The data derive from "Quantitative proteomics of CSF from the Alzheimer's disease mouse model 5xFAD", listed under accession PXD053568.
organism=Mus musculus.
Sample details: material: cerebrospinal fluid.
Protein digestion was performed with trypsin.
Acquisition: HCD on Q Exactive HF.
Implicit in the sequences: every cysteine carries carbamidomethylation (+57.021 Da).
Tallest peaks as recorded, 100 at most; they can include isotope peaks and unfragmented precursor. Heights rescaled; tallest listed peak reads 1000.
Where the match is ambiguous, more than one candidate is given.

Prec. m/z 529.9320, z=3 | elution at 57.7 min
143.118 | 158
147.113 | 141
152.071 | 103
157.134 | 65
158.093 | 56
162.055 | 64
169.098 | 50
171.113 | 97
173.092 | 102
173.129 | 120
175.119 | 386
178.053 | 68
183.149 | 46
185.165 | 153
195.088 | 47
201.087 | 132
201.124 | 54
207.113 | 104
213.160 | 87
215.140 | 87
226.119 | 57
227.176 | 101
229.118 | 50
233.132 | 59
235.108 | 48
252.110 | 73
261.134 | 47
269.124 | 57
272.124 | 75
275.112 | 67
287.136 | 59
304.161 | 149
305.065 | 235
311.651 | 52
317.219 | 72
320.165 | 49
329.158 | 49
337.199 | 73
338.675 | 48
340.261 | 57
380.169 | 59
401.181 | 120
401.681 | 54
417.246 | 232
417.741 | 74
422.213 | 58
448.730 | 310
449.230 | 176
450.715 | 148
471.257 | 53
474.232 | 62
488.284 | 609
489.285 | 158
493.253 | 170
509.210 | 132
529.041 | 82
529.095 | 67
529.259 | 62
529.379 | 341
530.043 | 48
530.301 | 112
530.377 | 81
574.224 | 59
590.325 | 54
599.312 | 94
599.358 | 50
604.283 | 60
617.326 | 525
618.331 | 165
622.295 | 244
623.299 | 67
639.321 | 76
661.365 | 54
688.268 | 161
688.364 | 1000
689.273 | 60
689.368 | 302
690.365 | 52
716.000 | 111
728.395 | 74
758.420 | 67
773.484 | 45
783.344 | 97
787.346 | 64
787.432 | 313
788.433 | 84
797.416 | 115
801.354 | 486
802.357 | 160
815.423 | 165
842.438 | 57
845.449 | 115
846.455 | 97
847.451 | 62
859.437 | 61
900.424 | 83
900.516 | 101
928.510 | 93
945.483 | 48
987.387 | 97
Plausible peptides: none found
Measured neutral mass: 1586.774 Da